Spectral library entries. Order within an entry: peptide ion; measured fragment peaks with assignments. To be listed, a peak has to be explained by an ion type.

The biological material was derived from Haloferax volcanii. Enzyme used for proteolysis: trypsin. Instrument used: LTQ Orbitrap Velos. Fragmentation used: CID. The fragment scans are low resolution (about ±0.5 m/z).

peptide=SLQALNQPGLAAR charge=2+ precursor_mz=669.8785
317.19; 116 y3 | 513.38; 260 b5 | 569.92; 411 y11^2 | 584.29; 999 y6 | 585.42; 180 y6 iso1 | 609.40; 133 b6-H2O |
610.39; 157 b6-NH3 | 626.49; 129 y12^2 | 660.54; 775 precursor-H2O^2 | 712.51; 250 y7 | 713.51; 109 y7 iso1 | 755.40; 361 b7 |
826.47; 604 y8 | 827.54; 207 y8 iso1 | 939.58; 165 y9 | 1010.67; 164 y10 | 1011.66; 99 y10 iso1 | 1022.67; 110 b10
Conf.: firm

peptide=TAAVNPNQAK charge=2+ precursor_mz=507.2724
145.13; 25 a2 | 173.05; 95 b2 | 218.19; 26 y2 | 244.12; 245 b3 | 315.21; 130 a4 | 336.24; 38 y6^2 |
343.20; 211 b4 | 421.33; 215 y8^2 | 439.26; 61 b5-H2O | 440.22; 91 b5-NH3 | 441.23; 13 b5-NH3 iso1 | 457.17; 207 b5 |
458.25; 14 b5 iso1 | 498.04; 308 precursor-H2O^2 | 557.31; 619 y5 | 558.29; 75 y5 iso1 | 671.38; 999 y6 | 672.36; 127 y6 iso1 |
770.45; 287 y7 | 771.49; 53 y7 iso1 | 779.41; 25 b8-NH3 | 796.42; 29 b8 | 841.46; 410 y8 | 842.51; 84 y8 iso1 |
850.38; 25 b9-NH3 | 867.44; 21 b9
Conf.: firm

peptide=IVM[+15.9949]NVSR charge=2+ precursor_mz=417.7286
175.13; 28 y1 | 185.17; 191 a2 | 213.12; 168 b2 | 262.16; 109 y2 | 311.69; 109 y5^2 | 360.23; 116 b3 |
361.25; 181 y3 | 408.56; 147 precursor-H2O^2 | 475.31; 215 y4 | 556.40; 31 b5-NH3 | 573.37; 40 b5 | 622.36; 999 y5 |
623.34; 79 y5 iso1 | 721.44; 81 y6 | 722.44; 10 y6 iso1
Conf.: firm